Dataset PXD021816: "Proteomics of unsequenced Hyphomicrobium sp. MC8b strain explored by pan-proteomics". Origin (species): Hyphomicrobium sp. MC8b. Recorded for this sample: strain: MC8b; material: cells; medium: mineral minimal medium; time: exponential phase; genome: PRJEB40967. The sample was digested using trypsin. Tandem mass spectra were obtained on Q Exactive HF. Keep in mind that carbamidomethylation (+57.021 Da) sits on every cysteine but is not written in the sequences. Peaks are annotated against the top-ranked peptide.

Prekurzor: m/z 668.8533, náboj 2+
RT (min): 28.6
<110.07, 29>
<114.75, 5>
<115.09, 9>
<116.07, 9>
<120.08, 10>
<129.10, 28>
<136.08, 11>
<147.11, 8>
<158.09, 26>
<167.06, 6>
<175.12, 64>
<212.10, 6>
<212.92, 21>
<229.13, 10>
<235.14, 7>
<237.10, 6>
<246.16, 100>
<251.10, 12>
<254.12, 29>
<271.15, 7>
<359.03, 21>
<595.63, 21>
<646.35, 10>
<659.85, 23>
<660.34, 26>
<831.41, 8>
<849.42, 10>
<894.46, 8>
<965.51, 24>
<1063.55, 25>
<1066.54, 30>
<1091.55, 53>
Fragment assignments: 175.12 = y1 | 246.16 = y2 | 646.35 = y6 | 894.46 = y8 | 965.51 = y9 | 1066.54 = y10 | 271.15 = b2 | 849.42 = b8 | 1091.55 = b10 | 158.09 = y1-NH3 | 229.13 = y2-NH3 | 254.12 = b2-NH3 | 831.41 = b8-H2O | 1063.55 = a10 | 659.85 = parent-H2O 2+ | 660.34 = parent-NH3 2+ | 120.08 = imm(F)
Peptide call: NRTAFTASIEAR, 0.99
Calculated monoisotopic mass: 1335.6895 Da
Error: +1.9 ppm
Explained intensity: 70%
Backbone bonds with an ion: 7 of 11
Residues the ladder does not order: N1-R2, F5-T6, A7-S8, I9-E10